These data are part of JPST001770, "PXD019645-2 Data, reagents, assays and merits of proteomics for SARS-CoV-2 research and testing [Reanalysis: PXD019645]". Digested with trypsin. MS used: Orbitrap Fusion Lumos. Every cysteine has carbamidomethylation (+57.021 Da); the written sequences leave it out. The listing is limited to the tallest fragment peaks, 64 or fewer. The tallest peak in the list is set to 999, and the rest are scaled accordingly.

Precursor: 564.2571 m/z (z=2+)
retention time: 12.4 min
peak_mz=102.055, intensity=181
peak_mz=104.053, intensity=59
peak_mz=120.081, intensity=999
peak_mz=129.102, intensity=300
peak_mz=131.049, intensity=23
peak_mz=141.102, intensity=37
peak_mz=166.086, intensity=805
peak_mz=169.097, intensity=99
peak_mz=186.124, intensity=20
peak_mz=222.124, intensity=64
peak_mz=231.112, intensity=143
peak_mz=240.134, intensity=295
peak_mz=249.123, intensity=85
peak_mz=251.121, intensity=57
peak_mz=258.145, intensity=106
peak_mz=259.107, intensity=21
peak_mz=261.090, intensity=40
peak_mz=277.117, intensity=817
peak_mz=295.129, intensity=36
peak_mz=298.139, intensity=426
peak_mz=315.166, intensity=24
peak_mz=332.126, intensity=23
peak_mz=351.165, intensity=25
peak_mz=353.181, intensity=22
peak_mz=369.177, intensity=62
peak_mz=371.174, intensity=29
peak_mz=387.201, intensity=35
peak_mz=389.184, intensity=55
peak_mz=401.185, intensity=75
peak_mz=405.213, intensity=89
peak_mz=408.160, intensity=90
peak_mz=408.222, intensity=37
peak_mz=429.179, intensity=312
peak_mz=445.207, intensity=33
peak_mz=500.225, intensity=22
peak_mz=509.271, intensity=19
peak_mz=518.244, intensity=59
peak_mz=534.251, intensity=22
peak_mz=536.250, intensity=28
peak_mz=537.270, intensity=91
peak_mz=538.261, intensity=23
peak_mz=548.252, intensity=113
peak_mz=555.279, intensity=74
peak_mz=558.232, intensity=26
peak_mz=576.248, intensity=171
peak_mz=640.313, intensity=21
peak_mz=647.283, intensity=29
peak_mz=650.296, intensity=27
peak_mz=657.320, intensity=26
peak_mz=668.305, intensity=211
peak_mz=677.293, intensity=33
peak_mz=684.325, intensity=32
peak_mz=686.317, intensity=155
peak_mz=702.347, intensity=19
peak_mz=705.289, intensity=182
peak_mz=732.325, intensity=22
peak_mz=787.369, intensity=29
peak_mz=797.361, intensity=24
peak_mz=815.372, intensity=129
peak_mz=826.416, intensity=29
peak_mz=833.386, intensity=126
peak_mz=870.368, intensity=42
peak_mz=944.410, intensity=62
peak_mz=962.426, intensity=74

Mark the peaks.
166.086,y1 +F
295.129,y2 +E
870.368,y7
258.145,b2 +EK
555.279,b5 +PAE
686.317,b6 +M
833.386,b7 +F
962.426,b8 +E
277.117,y2-H2O
240.134,b2-H2O
408.222,b4-H2O
537.270,b5-H2O
668.305,b6-H2O
815.372,b7-H2O
944.410,b8-H2O
102.055,a1
141.102,int. PA-CO
169.097,int. PA
261.090,int. EM
298.139,int. PAE
332.126,int. AEM
408.160,int. EMF
429.179,int. PAEM
576.248,int. PAEMF
705.289,int. PAEMFE
104.053,imm M
120.081,imm F

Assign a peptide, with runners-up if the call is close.
EKPAEMFEF (firm)

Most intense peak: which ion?
m/z 120.081 is assigned as imm F, that is, the immonium ion of phenylalanine.

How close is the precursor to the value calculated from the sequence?
Calculated m/z: 564.2575; error: -0.8 ppm.